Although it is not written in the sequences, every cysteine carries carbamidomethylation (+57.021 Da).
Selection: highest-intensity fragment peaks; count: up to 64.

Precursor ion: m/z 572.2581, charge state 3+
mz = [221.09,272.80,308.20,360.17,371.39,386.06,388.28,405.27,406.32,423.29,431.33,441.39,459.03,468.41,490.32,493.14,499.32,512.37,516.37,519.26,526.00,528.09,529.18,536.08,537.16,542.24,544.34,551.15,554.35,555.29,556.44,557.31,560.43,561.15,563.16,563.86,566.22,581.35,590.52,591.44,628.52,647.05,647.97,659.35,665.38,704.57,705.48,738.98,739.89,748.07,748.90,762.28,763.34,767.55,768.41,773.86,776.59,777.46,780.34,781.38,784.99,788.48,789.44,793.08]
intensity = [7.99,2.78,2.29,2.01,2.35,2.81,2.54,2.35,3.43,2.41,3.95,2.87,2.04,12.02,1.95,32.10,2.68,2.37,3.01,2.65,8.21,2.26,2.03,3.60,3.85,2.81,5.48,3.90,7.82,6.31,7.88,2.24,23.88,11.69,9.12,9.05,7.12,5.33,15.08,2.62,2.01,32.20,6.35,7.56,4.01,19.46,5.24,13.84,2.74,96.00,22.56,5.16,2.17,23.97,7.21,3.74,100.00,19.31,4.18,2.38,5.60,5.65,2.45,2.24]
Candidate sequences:
#1 YGSDLEDFEDLFHK (prob. 0.99)
Modified residues: none; Molecular formula: C78H107N17O27; Calculated monoisotopic mass: 1713.7522 Da; Bond coverage: 11 of 13; Source protein: Novel STAND NTPase 3 domain-containing protein (A0A8W8JQM0); Position in protein: 318-331; Protein's organism: Magallana gigas; Order not shown by the fragments: F12-K14
Matched peaks: b2 221.09; b3 308.20; b4 423.29; y3 431.33; y7++ 468.41; y12-H2O+++ 493.14; y8++ 526.00; y4 544.34; y9++ 590.52; y10++ 647.05; y5 659.35; b6 665.38; y11++ 704.57; y12-H2O++ 738.98; y12++ 748.07; y13-H2O++ 767.55; y13++ 776.59; b7 780.34; b7 iso1 781.38; y6 788.48; y6 iso1 789.44

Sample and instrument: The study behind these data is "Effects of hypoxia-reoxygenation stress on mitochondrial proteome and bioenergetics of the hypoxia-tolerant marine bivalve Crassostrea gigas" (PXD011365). Material from Magallana gigas was analysed. Sample conditions: material: gill mitochondria; extract: phosphoprotein-enriched mitochondrial proteins. For digestion, trypsin was used. Fragmented using CID. Fragment m/z values are accurate only to about 0.5.